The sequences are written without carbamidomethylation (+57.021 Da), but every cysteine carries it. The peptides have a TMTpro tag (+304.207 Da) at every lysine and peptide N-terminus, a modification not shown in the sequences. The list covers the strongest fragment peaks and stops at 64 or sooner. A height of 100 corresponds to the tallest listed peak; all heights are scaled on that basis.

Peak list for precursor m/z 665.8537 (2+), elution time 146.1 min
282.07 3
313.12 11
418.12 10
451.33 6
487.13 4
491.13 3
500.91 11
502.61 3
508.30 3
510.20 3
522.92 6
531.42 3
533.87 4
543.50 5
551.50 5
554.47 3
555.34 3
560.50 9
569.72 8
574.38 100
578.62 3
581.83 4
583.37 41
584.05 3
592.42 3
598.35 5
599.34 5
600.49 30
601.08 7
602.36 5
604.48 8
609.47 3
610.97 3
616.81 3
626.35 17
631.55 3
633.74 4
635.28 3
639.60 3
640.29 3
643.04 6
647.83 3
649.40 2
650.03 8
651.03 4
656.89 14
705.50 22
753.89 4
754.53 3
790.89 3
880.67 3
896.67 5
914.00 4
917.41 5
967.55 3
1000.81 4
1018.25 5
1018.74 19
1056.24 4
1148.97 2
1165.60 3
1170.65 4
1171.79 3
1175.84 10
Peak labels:
705.50  b3
1018.74  b6
626.35  y5
656.89  p-H2O^2
313.12  y2
418.12  b1
604.48  b2
917.41  b5
1165.60  b7
Potential peptides: {"IWTPDTFF": 0.99}
Chemical formula: C60[13C]7H92N10[15N]2O16
Precursor mass error: -0.1 ppm
Bond coverage: 6 of 7
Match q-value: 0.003

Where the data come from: Sample from Mus musculus. Enzymatic digestion was performed using trypsin. Fragmentation was carried out by CID, with Orbitrap Eclipse as the instrument. The fragment scans are low resolution (about ±0.5 m/z).